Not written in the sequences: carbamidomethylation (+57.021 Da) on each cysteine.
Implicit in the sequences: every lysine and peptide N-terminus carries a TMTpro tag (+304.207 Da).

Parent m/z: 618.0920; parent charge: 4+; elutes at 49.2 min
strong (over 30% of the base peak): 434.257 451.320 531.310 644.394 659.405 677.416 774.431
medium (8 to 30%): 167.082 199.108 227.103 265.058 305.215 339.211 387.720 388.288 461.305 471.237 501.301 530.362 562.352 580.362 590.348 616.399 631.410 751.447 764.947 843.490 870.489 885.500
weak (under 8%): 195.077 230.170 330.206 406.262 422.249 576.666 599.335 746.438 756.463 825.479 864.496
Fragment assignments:
y1 +K 451.320
y2 +E 580.362
y3 +P 677.416
y3 2+ 339.211
y5 2+ +PS(ph) 471.237
b1 +E 434.257
b2 +P 531.310
b3 +I 644.394
b5 +PE 870.489
b8 2+ +PKE 764.947
y2-H2O 562.352
y3-H2O 659.405
y3-H2O 2+ 330.206
y4-H3PO4 746.438
y5-H3PO4 843.490
y5-H3PO4 2+ 422.249
y8-H3PO4 2+ 751.447
y10-H3PO4 2+ 864.496
a1 406.262
a3 616.399
int(PE-CO) 199.108
int(PE) 227.103
int(PS(ph)) 265.058
int(PK) 530.362
int(PEPK) 756.463
int(PEPKE) 885.500
intact tag 305.215
Top candidate: EPIPEPKEPS(ph)PEK
Probability correct: 0.99
Not ruled out: n/a
PTMs: phosphorylation on S10
Monoisotopic mass: 2468.3385 Da
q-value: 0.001
From protein: Serine/arginine repetitive matrix protein 1 (SRRM1, Q8IYB3)
Location: 251-263
Taxon: Homo sapiens
Observed mass: 2468.339 Da
Specificity: one end was not made by the enzyme
Residues whose order the peaks leave open: P4-E5, P6-E8, P9-S10

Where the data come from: Material from Homo sapiens was analysed. Conditions of this sample: strain: HEC-50B; material: cells; time: 12 days culture; extract: phosphopeptides (Fe-NTA enrichment); mixed conditions: wild type and MAPK14 knockout, 2D monolayer and 3D spheroid; fraction: 1. Digested with trypsin. Acquisition: HCD on Orbitrap Exploris 480.